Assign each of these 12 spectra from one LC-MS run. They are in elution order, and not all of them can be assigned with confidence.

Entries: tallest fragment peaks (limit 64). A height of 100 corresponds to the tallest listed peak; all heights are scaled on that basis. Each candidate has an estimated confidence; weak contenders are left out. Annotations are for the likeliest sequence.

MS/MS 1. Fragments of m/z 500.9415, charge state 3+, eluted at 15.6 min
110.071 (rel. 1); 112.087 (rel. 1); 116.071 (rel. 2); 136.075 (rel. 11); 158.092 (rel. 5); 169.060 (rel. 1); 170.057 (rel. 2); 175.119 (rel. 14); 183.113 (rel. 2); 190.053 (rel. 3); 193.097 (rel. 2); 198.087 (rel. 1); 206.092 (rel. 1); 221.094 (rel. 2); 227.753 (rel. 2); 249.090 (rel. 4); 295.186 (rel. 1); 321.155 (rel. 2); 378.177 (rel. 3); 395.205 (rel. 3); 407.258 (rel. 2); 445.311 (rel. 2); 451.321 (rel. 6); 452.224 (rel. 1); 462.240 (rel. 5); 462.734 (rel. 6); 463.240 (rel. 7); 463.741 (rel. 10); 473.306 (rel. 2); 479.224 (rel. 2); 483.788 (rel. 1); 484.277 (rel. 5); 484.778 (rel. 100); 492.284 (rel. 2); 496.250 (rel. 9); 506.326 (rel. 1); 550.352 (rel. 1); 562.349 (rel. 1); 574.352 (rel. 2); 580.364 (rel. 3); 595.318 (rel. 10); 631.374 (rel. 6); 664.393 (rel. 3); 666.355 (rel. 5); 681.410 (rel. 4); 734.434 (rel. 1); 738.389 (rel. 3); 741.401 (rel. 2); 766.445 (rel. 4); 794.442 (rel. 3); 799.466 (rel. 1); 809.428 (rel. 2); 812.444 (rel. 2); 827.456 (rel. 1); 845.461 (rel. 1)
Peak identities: -
Match: none found
Measured neutral mass: 1499.803 Da

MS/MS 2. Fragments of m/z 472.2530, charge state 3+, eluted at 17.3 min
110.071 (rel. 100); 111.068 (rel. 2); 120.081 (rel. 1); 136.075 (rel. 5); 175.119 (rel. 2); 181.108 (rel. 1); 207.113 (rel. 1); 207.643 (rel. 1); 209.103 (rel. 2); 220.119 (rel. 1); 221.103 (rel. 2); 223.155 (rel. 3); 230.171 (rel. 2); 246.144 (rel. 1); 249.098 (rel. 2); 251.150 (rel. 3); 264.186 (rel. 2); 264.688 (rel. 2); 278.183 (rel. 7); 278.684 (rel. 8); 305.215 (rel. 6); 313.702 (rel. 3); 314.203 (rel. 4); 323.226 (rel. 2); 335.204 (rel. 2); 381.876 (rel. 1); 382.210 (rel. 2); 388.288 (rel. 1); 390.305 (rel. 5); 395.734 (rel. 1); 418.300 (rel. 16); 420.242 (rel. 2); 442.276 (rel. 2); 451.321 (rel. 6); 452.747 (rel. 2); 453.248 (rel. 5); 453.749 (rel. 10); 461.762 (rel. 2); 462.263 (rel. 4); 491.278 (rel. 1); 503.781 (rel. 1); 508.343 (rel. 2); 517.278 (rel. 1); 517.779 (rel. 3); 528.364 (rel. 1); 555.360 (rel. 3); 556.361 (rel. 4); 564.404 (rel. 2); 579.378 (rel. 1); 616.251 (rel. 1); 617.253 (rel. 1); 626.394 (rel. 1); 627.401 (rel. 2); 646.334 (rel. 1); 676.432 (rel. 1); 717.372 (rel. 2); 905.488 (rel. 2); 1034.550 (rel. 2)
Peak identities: -
Match: no peptide assigned
Measured neutral mass: 1413.737 Da

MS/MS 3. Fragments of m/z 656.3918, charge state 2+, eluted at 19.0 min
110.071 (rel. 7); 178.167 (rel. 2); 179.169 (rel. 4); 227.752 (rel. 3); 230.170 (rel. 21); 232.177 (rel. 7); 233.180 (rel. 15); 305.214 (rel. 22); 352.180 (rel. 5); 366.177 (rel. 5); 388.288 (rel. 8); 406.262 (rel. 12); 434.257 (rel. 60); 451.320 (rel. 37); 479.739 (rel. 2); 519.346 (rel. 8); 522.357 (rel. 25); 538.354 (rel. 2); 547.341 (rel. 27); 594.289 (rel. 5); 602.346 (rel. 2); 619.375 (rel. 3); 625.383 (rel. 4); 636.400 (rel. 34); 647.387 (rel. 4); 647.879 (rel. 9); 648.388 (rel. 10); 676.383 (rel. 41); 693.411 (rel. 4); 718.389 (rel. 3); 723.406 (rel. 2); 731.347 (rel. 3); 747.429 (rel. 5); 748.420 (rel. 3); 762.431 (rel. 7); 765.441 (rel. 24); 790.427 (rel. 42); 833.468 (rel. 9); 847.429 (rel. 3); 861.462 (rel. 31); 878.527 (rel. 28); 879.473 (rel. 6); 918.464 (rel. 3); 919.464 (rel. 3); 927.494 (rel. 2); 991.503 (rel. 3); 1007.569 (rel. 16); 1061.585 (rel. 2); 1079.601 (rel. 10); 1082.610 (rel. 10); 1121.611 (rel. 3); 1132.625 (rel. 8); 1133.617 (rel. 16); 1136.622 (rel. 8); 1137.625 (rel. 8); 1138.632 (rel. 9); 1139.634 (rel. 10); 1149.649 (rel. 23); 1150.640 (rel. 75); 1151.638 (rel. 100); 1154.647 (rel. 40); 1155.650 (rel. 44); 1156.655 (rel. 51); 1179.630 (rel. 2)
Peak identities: -
Match: no peptide assigned
Measured neutral mass: 1310.769 Da

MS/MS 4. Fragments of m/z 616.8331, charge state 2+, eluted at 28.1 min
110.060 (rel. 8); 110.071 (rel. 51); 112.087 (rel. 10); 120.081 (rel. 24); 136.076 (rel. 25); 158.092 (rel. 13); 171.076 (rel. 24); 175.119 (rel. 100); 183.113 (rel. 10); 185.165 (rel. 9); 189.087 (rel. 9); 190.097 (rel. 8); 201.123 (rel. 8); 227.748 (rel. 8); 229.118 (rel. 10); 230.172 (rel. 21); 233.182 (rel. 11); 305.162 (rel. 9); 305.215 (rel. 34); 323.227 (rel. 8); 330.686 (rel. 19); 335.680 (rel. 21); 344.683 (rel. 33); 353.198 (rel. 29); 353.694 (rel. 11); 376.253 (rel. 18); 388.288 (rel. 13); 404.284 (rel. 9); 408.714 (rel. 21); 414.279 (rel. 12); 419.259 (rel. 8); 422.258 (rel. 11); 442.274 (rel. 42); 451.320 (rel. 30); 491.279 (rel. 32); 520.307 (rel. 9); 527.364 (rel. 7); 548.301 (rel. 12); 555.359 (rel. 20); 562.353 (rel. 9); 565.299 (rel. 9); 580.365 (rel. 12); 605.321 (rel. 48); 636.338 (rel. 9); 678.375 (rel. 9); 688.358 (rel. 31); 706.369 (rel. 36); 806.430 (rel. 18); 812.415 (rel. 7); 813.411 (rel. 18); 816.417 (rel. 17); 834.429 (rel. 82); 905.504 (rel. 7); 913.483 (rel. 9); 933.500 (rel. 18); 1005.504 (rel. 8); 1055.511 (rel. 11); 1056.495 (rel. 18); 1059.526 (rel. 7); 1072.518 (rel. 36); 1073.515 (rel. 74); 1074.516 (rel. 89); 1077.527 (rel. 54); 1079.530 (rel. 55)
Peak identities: 175.119 -> y1 +R | 520.307 -> b2 +[TMTpro]-SQ | 812.415 -> b4 +YE | 158.092 -> y1-NH3 | 305.162 -> y2-NH3 | 112.087 -> Imm-R-NH3 | 120.081 -> Imm-F | 136.076 -> Imm-Y | 305.215 -> intact tag
Match: [TMTpro]-SQYEVFR, probability 35%
Measured neutral mass: 1231.652 Da

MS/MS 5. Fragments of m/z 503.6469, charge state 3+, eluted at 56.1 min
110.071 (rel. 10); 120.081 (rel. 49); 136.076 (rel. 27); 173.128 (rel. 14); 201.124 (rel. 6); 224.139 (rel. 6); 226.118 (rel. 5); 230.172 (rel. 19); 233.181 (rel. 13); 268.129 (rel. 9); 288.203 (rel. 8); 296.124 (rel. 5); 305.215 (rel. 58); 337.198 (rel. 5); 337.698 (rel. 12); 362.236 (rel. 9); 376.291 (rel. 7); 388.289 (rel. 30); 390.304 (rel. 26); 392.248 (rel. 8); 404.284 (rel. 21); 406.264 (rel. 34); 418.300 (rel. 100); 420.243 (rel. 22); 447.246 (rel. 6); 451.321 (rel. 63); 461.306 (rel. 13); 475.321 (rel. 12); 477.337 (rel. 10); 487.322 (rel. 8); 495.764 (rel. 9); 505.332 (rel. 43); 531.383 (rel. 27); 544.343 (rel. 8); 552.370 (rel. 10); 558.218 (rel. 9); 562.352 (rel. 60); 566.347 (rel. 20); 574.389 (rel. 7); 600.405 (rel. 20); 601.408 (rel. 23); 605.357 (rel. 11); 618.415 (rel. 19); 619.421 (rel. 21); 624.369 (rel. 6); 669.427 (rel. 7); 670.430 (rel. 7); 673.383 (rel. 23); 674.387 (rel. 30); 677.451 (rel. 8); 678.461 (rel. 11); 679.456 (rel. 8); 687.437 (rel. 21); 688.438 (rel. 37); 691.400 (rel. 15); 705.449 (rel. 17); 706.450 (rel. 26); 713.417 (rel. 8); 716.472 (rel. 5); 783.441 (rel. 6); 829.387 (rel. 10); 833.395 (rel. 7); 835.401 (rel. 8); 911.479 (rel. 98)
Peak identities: -
Match: no reliable match
Measured neutral mass: 1507.919 Da

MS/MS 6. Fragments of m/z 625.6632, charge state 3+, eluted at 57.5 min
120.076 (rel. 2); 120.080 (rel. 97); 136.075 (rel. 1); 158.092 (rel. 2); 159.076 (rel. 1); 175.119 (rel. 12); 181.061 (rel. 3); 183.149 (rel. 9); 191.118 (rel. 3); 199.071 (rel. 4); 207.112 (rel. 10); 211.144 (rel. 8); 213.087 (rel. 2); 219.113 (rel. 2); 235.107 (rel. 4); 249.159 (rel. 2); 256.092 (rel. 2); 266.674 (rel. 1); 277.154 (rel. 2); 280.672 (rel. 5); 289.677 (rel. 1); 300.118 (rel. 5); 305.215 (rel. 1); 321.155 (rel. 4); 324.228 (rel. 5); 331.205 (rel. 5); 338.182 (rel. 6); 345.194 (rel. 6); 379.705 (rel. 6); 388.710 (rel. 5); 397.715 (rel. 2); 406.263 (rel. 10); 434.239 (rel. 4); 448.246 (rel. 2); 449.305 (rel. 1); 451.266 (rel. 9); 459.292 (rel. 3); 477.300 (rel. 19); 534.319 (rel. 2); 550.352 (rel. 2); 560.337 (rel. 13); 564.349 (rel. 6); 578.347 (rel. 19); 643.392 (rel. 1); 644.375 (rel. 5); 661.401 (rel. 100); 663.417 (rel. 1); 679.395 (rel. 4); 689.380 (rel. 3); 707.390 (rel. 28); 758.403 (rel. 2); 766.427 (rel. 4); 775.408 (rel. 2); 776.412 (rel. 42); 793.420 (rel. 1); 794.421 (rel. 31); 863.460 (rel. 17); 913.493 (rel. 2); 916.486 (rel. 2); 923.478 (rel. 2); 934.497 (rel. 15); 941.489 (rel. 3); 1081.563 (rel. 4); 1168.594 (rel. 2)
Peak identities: -
Match: none found
Measured neutral mass: 1873.968 Da

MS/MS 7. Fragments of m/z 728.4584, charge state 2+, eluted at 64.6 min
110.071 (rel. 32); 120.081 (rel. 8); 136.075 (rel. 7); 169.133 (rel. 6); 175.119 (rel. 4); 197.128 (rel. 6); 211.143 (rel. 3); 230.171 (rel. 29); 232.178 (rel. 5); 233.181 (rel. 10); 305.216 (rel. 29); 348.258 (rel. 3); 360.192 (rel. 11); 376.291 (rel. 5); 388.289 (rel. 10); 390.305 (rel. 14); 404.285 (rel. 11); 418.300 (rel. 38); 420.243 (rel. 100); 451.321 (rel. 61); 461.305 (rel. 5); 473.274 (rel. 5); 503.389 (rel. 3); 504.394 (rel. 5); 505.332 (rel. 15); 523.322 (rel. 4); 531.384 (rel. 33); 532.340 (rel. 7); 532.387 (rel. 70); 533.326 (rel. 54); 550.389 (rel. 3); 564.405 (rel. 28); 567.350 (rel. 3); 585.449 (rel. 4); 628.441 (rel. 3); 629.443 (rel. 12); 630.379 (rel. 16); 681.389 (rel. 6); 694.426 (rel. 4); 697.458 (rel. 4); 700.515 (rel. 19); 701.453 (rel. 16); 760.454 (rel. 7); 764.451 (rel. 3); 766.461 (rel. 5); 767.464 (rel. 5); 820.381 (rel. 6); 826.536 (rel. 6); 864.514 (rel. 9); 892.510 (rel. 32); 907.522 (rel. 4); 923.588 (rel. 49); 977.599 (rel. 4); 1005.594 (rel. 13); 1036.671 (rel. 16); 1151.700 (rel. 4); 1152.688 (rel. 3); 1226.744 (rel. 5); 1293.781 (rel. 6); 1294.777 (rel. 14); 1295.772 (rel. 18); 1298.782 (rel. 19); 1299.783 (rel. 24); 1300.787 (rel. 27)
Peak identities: 451.321 -> y1 +K[TMTpro] | 564.405 -> y2 +L | 826.536 -> y4 +VY | 923.588 -> y5 +P | 1036.671 -> y6 +L | 420.243 -> b1 +[TMTpro]-D | 533.326 -> b2 +L | 630.379 -> b3 +P | 892.510 -> b5 +VY | 1005.594 -> b6 +L | 505.332 -> a2 | 864.514 -> a5 | 977.599 -> a6 | 169.133 -> PV-CO internal | 197.128 -> PV internal | 211.143 -> LP internal | 360.192 -> PVY internal | 473.274 -> LPVY internal | 136.075 -> Imm-Y | 305.216 -> intact tag
Match: [TMTpro]-DLPVYLK[TMTpro], probability 55%
Measured neutral mass: 1454.902 Da

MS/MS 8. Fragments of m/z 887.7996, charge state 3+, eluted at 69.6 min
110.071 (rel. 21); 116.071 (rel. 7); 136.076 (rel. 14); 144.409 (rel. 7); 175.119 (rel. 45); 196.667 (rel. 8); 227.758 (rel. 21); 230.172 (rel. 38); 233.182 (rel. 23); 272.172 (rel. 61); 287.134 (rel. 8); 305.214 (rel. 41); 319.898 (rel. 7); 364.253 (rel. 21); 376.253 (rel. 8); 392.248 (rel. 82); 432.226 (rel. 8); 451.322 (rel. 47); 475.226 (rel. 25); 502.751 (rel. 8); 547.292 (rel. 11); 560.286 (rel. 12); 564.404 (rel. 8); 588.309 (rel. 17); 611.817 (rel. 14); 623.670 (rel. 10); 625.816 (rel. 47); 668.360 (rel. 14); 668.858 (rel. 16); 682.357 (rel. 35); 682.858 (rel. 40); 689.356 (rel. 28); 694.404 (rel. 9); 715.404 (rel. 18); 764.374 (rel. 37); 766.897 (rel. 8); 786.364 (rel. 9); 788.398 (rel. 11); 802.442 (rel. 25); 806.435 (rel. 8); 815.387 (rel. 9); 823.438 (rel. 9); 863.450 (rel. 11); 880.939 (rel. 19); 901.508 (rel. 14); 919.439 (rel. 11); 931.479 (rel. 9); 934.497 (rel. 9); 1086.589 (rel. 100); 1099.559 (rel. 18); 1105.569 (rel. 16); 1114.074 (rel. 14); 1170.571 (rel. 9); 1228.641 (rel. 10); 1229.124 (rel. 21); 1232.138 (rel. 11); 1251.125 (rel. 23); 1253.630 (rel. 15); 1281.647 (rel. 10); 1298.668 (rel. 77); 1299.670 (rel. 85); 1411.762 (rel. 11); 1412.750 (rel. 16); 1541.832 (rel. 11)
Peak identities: -
Match: unidentified
Measured neutral mass: 2660.377 Da

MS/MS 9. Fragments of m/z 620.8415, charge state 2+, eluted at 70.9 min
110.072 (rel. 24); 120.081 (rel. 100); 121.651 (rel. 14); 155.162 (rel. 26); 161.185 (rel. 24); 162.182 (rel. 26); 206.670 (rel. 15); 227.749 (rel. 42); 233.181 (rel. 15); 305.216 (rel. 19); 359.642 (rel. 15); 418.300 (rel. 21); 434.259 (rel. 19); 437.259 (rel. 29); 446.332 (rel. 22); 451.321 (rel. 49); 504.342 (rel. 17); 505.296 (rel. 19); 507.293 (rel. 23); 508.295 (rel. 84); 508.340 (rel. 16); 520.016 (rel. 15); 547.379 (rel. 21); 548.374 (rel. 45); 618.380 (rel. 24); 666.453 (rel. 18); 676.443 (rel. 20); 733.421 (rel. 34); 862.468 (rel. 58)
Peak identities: -
Match: no confident match
Measured neutral mass: 1239.668 Da

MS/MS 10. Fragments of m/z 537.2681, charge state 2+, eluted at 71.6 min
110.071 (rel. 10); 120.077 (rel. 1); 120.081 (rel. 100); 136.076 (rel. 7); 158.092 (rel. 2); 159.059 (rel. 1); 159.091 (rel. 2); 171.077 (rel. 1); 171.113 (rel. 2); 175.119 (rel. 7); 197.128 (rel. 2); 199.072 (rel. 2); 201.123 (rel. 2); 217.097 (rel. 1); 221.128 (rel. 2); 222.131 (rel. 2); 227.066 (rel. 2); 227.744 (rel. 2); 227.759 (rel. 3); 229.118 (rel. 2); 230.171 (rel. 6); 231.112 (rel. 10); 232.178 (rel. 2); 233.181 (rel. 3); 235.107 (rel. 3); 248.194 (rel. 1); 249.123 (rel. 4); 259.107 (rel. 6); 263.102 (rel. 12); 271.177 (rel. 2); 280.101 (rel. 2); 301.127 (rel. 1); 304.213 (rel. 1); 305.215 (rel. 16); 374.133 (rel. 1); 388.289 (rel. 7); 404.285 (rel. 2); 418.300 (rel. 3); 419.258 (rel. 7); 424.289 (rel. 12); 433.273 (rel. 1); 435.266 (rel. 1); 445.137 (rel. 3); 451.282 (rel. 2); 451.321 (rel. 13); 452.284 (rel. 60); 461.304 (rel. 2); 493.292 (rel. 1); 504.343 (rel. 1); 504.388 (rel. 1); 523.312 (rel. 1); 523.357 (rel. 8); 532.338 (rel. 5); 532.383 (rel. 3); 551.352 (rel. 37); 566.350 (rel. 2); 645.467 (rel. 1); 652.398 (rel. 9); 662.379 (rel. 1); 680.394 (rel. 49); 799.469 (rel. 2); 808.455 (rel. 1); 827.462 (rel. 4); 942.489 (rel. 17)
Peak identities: -
Match: unknown
Measured neutral mass: 1072.522 Da

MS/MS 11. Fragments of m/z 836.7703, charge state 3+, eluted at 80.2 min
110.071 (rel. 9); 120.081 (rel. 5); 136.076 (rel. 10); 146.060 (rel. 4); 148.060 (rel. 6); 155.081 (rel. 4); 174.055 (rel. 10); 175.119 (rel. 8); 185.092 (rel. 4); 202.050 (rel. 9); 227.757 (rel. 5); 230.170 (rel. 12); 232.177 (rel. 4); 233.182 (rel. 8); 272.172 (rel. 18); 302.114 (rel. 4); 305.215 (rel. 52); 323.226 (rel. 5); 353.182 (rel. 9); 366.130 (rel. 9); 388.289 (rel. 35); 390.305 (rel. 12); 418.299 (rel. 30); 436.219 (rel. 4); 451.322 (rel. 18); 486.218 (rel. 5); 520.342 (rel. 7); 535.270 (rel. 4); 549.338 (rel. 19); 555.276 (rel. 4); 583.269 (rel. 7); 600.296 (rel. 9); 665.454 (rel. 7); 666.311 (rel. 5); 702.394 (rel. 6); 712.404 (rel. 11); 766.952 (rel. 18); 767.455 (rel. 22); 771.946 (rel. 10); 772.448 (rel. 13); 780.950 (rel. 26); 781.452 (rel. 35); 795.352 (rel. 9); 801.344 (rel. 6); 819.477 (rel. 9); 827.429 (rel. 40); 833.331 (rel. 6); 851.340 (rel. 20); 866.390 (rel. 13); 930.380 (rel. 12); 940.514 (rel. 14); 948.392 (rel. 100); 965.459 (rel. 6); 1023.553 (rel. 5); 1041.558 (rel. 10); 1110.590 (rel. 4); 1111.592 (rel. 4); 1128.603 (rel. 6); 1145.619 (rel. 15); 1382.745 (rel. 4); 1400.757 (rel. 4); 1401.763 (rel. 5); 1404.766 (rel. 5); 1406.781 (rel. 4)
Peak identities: -
Match: no peptide assigned
Measured neutral mass: 2507.289 Da

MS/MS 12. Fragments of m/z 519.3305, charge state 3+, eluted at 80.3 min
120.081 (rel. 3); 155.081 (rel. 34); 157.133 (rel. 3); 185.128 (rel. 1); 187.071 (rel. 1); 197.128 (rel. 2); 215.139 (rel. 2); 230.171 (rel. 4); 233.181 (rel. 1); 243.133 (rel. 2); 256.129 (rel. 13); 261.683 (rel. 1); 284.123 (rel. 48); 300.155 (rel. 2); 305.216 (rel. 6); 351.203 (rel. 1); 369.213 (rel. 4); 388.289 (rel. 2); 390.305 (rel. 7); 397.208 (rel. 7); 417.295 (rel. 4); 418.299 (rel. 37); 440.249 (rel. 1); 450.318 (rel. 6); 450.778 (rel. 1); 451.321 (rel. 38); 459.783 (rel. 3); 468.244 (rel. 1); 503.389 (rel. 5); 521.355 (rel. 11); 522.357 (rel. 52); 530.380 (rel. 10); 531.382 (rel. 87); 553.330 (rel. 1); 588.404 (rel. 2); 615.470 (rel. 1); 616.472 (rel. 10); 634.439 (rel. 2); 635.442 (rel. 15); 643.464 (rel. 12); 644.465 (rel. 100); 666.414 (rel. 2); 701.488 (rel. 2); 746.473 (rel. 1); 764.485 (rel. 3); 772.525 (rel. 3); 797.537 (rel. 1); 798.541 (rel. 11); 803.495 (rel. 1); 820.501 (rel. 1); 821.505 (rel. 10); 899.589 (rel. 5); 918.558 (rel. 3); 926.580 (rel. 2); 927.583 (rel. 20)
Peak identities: -
Match: no reliable match
Measured neutral mass: 1554.970 Da

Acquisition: Sampled organism(s): Homo sapiens. Conditions of this sample: material: cells. The proteins were cleaved with trypsin. For these spectra the fragmentation method was HCD.